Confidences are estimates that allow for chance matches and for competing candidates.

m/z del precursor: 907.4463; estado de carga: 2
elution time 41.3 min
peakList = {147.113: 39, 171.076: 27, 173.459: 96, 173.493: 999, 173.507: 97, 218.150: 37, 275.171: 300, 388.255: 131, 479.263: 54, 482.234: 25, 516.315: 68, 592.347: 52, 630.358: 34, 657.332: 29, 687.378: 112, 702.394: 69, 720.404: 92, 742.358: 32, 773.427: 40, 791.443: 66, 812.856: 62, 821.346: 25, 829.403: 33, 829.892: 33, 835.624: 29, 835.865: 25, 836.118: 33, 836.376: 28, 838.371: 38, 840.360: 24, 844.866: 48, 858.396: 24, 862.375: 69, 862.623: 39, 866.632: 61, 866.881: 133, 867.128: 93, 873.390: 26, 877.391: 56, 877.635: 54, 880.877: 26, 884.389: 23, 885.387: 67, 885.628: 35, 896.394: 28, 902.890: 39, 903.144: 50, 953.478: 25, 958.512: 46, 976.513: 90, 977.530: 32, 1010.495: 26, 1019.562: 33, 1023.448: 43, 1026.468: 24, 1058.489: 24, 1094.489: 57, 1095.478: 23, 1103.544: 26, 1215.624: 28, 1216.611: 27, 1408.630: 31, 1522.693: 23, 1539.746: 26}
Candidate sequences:
* EIVHIQAGQC[Trioxidation]GNQIGAK | about even
* EIVHLQAGQC[Trioxidation]GNQIGAK | about even
Fragment matches for the leading candidate: y1 = 147.11 | y2 = 218.15 | y3 = 275.17 | y4 = 388.26 | y5 = 516.32 | y6 = 630.36 | y7 = 687.38 | y8 = 838.37 | y10 = 1023.45 | y11 = 1094.49 | b4 = 479.26 | b5 = 592.35 | b6 = 720.40 | b7 = 791.44 | b9 = 976.51 | y8-NH3 = 821.35 | b6-H2O = 702.39 | b7-H2O = 773.43 | b9-H2O = 958.51 | b13-H2O = 1408.63 | b14-NH3 = 1522.69

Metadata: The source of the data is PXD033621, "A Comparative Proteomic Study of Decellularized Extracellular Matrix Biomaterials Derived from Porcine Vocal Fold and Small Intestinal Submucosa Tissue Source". Sampled organism(s): Sus scrofa. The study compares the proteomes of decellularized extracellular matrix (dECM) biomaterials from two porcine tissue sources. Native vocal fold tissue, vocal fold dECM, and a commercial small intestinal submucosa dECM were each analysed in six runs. Experimental condition: material: small intestinal submucosa; treatment: decellularized (commercial). The protease used was trypsin. Acquisition instrument: Orbitrap Fusion.